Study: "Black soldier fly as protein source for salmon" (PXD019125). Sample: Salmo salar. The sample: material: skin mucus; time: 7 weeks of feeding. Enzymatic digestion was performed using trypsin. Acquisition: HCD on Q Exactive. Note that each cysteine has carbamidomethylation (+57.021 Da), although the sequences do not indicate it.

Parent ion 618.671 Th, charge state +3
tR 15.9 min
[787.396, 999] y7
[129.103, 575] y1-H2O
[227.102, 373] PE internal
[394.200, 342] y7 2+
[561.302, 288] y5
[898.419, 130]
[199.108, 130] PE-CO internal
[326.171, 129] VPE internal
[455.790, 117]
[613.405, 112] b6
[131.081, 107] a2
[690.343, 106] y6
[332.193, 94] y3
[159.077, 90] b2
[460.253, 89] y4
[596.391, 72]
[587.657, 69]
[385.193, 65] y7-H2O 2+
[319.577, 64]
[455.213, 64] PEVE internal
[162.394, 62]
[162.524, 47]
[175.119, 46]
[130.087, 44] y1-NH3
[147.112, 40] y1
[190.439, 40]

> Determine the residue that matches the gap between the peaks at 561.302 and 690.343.
The interval measures 129.041 and matches glutamate (E), residue mass 129.043.

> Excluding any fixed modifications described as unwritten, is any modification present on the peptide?
No modifications to list.

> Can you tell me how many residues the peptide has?
The peptide is 17 residues long.

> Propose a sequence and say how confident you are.
SAVKKVPEVEPETQNAK (99%)